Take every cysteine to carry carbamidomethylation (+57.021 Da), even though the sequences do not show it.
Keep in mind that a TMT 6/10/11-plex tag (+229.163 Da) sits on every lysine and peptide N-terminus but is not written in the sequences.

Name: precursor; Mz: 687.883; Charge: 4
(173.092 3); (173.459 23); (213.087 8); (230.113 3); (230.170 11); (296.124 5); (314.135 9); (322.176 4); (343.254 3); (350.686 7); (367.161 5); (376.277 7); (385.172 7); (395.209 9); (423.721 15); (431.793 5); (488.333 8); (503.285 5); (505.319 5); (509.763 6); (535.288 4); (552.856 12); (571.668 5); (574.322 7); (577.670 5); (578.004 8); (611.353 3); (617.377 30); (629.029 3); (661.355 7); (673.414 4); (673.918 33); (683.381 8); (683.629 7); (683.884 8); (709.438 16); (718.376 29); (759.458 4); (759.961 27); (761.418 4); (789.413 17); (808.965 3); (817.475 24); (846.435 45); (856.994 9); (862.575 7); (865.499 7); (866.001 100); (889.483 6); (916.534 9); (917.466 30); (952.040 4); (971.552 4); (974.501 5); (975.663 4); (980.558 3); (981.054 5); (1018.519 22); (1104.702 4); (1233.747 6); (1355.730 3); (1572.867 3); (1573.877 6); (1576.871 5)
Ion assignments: 376.277 -> y1, 505.319 -> y2, 862.575 -> y3, 431.793 -> y3²⁺, 975.663 -> y4, 488.333 -> y4²⁺, 1104.702 -> y5, 552.856 -> y5²⁺, 1233.747 -> y6, 617.377 -> y6²⁺, 673.918 -> y7²⁺, 709.438 -> y8²⁺, 759.961 -> y9²⁺, 817.475 -> y10²⁺, 866.001 -> y11²⁺, 577.670 -> y11³⁺, 916.534 -> y12²⁺, 611.353 -> y12³⁺, 952.040 -> y13²⁺, 980.558 -> y14²⁺, 343.254 -> b1, 503.285 -> b2, 574.322 -> b3, 661.355 -> b4, 718.376 -> b5, 789.413 -> b6, 846.435 -> b7, 917.466 -> b8, 1018.519 -> b9, 808.965 -> y10-NH3²⁺, 856.994 -> y11-H2O²⁺, 971.552 -> y14-H2O²⁺, 761.418 -> a6, 889.483 -> a8, 683.381 -> precursor-H2O⁴⁺, 683.629 -> precursor-NH3⁴⁺, 173.092 -> int. AT, 213.087 -> int. PD, 230.113 -> int. GAT, 296.124 -> int. TPD-H2O, 314.135 -> int. TPD, 385.172 -> int. ATPD, 230.170 -> intact tag, 578.004 -> y11³⁺ isotope, 683.884 -> precursor-NH3⁴⁺ isotope, 981.054 -> y14²⁺ isotope
Rank 1: LCASGAGATPDTAIEEIKEK, probability 99%
Modified residues: only the fixed ones
Elemental formula: C110[13C]12H205N26[15N]3O39S
Calculated monoisotopic mass: 2747.4984 Da
Bonds covered: 19 of 19
Protein: Cytosolic Fe-S cluster assembly factor NUBP1 (NUBP1, P53384)
Location: 30-49

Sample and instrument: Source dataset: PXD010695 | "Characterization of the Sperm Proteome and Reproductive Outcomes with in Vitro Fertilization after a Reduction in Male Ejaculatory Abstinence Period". The sample analysed here came from Homo sapiens. Conditions of this sample: material: sperm from semen; clinical group: normal. Proteolysis was carried out with trypsin. How were the spectra acquired? On Orbitrap Fusion, using HCD.